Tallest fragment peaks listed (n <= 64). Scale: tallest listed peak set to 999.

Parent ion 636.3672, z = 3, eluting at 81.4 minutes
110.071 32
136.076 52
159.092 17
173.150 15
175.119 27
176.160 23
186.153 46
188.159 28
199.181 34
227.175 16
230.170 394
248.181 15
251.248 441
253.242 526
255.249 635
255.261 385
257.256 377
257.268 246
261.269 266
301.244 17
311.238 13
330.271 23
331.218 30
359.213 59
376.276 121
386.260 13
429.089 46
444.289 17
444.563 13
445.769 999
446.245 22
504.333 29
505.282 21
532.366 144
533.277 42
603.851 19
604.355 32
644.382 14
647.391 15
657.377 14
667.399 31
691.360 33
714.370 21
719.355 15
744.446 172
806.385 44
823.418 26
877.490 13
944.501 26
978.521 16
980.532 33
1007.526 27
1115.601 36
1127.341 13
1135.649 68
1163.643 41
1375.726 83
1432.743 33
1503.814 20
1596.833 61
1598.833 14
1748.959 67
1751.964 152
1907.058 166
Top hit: (+229.16)-ESSWSK(+229.16)PDGVK(+229.16)
Chance of being right: 90%
Modifications: a TMT 6/10/11-plex tag on the N-terminus, a TMT 6/10/11-plex tag on K6 and a TMT 6/10/11-plex tag on K11 | Elemental formula: C77[13C]12H142N17[15N]3O25 | Monoisotopic mass: 1906.0769 Da | Mass error: +1.5 ppm | Matched intensity: 21% | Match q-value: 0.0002
Annotation:
whole tag: 230.170
y5: 744.446
y3: 532.366
y1: 376.276
b8: 1375.726
a6: 1135.649
b1: 359.213
b5: 806.385
b3: 533.277
b6: 1163.643
a4: 691.360
b9: 1432.743
a1: 331.218
b2: 446.245
a3: 505.282
immonium W: 159.092
b4: 719.355
y4: 647.391

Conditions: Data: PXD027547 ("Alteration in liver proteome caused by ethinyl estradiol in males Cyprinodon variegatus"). Source species: Cyprinodon variegatus. Experimental condition: run type: fraction series; material: liver; sex: male; TMT mix: 5 ethinyl estradiol 100 ng/L pools and 5 solvent control (DMSO) pools; time: 7 days exposure. Digestion: trypsin. Instrument | LTQ Orbitrap Elite.